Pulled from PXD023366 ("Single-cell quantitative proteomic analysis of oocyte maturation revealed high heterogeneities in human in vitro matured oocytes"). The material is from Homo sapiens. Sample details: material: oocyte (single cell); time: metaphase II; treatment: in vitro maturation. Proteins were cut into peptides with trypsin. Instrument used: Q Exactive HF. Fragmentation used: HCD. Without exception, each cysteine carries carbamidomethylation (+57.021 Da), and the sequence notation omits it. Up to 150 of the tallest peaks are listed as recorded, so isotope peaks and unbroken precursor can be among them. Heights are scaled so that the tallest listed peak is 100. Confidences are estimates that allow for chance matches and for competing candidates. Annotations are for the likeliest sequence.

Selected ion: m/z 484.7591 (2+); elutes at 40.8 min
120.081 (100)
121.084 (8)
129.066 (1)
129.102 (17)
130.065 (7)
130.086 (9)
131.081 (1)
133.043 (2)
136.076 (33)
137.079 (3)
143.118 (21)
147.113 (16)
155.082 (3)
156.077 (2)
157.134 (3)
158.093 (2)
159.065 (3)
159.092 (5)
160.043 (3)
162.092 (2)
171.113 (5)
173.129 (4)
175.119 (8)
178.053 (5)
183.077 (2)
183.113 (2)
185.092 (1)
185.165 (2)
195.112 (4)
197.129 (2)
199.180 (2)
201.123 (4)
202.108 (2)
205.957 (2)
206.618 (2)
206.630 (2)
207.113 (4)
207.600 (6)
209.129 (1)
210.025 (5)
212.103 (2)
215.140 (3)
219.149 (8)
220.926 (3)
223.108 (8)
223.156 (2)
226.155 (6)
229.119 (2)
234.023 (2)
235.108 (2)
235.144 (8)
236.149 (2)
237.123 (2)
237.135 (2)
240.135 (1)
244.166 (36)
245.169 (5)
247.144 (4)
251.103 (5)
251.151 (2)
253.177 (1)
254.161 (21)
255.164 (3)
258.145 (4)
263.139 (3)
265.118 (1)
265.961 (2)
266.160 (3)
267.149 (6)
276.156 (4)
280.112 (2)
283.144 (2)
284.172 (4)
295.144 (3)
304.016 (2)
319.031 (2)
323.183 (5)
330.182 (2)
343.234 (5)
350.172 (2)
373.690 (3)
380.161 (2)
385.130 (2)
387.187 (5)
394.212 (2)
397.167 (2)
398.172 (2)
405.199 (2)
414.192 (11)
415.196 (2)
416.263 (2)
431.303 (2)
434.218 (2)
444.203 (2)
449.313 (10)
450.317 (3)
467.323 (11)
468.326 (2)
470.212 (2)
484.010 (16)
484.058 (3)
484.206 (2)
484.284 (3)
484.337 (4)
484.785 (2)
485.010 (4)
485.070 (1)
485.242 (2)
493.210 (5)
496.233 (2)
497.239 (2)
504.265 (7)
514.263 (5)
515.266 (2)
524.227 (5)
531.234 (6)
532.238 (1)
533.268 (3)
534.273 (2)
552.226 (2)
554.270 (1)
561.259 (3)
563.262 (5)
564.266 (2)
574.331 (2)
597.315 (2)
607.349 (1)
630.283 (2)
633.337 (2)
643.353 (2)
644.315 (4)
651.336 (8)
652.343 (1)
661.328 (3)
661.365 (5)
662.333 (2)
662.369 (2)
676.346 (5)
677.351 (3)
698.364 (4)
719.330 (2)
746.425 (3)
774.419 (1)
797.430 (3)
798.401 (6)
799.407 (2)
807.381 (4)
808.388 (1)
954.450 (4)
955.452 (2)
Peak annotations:
* 147.113 = y1 +K
* 276.156 = y2 +E
* 405.199 = y3 +E
* 504.265 = y4 +V
* 651.336 = y5 +F
* 798.401 = y6 +F
* 171.113 = b2 +GL
* 129.102 = y1-H2O
* 130.086 = y1-NH3
* 258.145 = y2-H2O
* 387.187 = y3-H2O
* 143.118 = a2
* 394.212 = internal FFV
* 120.081 = immonium F
* 121.084 = immonium F isotope
* 652.343 = y5 isotope
* 799.407 = y6 isotope
Sequence: GLFFVEEK
Chance of being right: 0.99
Lower-ranked matches: n/a
Mods: none
Monoisotopic mass: 967.5015 Da
Precursor mass error: +2.2 ppm
Share of listed intensity explained: 30%
Backbone bonds with an ion: 6 of 7
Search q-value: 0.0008
Protein: Proline-rich protein 5-like (PRR5L, Q6MZQ0)
Location: 105-112
Order not fixed by the main ion series: G1-L2
Likely interfering peptide: FSYVFYLSCHK, charge 3, m/z 484.24; its peaks: b2 235.108, y2 284.172, b3 398.172, y3 444.203, b4 497.239, y4 531.234, y5 644.315, y6 807.381, y7 954.450